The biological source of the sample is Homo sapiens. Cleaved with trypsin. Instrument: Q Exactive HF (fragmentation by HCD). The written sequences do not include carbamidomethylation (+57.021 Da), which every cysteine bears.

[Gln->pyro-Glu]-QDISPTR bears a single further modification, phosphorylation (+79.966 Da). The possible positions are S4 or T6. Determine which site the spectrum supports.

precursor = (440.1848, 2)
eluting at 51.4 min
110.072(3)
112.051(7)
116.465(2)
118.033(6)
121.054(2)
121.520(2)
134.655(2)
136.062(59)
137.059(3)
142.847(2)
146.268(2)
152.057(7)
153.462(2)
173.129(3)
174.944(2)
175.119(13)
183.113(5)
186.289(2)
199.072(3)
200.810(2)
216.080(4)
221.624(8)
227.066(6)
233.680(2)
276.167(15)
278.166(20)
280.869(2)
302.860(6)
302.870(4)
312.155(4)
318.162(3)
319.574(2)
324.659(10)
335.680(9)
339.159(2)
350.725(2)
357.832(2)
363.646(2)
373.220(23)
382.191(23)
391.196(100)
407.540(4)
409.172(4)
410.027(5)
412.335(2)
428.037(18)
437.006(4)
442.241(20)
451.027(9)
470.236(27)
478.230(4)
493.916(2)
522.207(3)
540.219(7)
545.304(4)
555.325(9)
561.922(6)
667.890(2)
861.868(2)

Modified at S4: [Gln->pyro-Glu]-QDIS[Phospho]PTR. y2 at 276.167 and y3 at 373.220 can be matched with the modification on S4, but not with it on T6.

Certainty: almost certain, 99%
Peak identities: {"y1 +R": 175.12, "y2 +T": 276.17, "y3 +P": 373.22, "y4 +S[Phospho]": 540.22, "b2 +[Gln->pyro-Glu]-QD": 227.07, "y4-98": 442.24, "y4-18": 522.21, "y4-98^2": 221.62, "y5-98": 555.33, "y5-98^2": 278.17, "y6-98^2": 335.68, "b4-98": 409.17, "a2": 199.07, "a3": 312.16, "precursor-98^2": 391.20}